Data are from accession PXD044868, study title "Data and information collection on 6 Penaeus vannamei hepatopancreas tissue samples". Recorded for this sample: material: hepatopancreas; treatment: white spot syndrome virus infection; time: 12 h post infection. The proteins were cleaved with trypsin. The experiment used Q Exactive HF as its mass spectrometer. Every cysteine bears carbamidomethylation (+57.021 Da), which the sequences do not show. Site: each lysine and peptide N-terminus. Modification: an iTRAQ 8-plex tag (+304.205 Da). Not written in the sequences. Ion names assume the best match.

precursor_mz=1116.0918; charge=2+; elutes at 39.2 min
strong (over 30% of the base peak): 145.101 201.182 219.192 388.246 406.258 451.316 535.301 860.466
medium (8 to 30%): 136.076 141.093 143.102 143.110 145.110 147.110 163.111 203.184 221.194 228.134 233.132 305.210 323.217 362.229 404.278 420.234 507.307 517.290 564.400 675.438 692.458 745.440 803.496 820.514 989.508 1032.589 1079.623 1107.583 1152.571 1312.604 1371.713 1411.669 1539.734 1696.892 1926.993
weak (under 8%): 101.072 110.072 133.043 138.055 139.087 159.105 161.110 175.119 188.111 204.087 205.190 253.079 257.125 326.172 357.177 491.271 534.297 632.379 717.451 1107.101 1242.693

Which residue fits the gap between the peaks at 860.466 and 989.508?
A difference of 129.042 is observed; it matches glutamate (E), residue mass 129.043.

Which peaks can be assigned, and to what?
Imm-Q at 101.072, Imm-C(cam) at 133.043, Imm-Y at 136.076, int. VQ at 228.134, int. QQ at 257.125, intact tag at 305.210, int. PID at 326.172, b1 at 406.258, y1 at 451.316, a2 at 507.307, b2-18 at 517.290, b2 at 535.301, y2 at 564.400, y3-17 at 675.438, y3 at 692.458, b4 at 745.440, y4-17 at 803.496, y4 at 820.514, b5 at 860.466, b6 at 989.508, y6 at 1079.623, precursor-18^2 at 1107.101, precursor-17^2 at 1107.583, b7 at 1152.571, y7 at 1242.693, b8 at 1312.604, y8 at 1371.713, b9 at 1411.669, b10 at 1539.734, y11 at 1696.892

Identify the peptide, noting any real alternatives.
TEPIDEYCVQQLK
Chance of being right: 99%
Also possible: none

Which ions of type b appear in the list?
b1, b2, b4, b5, b6, b7, b8, b9 and b10.

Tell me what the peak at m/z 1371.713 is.
You are looking at y8 at m/z 1371.713, which corresponds to the last 8 residues (EYCVQQLK), charge 1+.